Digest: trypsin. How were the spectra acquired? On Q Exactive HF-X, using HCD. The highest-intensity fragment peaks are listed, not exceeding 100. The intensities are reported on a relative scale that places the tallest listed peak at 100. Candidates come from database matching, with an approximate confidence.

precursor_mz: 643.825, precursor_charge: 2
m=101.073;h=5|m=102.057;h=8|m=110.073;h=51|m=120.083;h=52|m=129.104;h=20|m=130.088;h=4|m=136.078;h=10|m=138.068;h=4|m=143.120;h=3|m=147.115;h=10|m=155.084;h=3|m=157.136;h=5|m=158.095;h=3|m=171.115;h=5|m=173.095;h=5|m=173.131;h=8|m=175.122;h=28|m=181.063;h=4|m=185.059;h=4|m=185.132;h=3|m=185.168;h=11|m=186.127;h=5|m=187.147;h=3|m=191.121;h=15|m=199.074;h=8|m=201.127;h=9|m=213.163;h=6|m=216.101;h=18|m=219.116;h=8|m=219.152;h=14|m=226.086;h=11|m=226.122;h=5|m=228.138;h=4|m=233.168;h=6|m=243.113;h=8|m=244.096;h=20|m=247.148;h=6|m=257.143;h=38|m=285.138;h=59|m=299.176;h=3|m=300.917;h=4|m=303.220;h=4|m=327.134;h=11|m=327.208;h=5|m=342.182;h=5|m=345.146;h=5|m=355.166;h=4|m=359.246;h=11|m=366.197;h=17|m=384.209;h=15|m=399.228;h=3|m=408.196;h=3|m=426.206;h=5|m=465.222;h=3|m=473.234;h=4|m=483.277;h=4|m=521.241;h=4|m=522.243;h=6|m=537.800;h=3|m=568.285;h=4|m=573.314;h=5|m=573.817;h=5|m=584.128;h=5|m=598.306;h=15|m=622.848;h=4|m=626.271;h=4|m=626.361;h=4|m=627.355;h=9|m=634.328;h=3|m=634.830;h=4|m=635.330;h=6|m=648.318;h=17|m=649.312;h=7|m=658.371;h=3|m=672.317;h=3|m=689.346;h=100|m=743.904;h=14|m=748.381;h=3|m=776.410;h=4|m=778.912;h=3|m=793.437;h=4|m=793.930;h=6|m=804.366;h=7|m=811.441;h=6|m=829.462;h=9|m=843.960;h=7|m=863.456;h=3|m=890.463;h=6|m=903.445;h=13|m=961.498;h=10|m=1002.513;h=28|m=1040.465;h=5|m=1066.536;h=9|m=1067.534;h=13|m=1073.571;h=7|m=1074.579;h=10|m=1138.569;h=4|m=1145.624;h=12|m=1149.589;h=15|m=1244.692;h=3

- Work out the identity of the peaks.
  110.073 is Imm-H; 120.083 is Imm-F; 155.084 is internal-PG; 158.095 is y1-NH3; 175.122 is y1; 219.152 is internal-FV-CO; 247.148 is internal-FV; 257.143 is a2; 285.138 is b2; 366.197 is b3-H2O; 384.209 is b3; 483.277 is b4; 598.306 is b5; 672.317 is y6-NH3; 689.346 is y6; 903.445 is y8; 1002.513 is y9; 1149.589 is y10

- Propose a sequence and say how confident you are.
  HFVVDPGSSWR, probability 99%
Probable second peptide in the scan: NETVGNAVALANKPNFDR (3+, m/z 644.01): 244.096 is b2; 345.146 is b3; 648.318 is y5; 776.410 is y6; 890.463 is y7; 961.498 is y8; 1074.579 is y9; 1145.624 is y10; 1244.692 is y11